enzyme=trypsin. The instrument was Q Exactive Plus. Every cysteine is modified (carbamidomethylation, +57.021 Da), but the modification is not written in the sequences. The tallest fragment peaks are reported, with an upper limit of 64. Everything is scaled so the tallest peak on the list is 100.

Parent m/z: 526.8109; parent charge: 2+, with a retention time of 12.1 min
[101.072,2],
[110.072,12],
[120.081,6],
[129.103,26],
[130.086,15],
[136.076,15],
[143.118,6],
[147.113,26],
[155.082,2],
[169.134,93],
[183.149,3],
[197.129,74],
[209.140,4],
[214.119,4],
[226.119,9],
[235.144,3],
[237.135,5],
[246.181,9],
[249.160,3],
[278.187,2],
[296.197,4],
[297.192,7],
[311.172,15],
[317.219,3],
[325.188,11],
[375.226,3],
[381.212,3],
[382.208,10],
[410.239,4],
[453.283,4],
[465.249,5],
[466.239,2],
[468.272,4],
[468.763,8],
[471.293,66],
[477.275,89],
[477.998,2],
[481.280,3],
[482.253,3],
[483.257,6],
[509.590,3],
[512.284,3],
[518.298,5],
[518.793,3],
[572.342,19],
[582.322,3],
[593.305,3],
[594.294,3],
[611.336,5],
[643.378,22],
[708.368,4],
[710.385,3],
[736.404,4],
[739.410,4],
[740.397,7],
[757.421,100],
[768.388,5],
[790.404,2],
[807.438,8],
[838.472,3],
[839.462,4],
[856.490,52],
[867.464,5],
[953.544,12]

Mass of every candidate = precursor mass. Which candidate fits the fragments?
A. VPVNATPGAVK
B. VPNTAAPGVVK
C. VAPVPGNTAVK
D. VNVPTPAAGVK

A

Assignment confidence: very strong
Peak annotations:
147.113 → y1
246.181 → y2
317.219 → y3
471.293 → y5
572.342 → y6
643.378 → y7
757.421 → y8
856.490 → y9
953.544 → y10
477.275 → y10 2+
197.129 → b2
296.197 → b3
410.239 → b4
481.280 → b5
582.322 → b6
736.404 → b8
807.438 → b9
129.103 → y1-H2O
130.086 → y1-NH3
739.410 → y8-H2O
740.397 → y8-NH3
838.472 → y9-H2O
839.462 → y9-NH3
468.272 → y10-H2O 2+
468.763 → y10-NH3 2+
278.187 → b3-H2O
790.404 → b9-NH3
169.134 → a2
453.283 → a5
518.298 → precursor-NH3 2+
155.082 → int PG
214.119 → int VN
226.119 → int PGA
311.172 → int PVN
325.188 → int PGAV
382.208 → int PVNA
483.257 → int PVNAT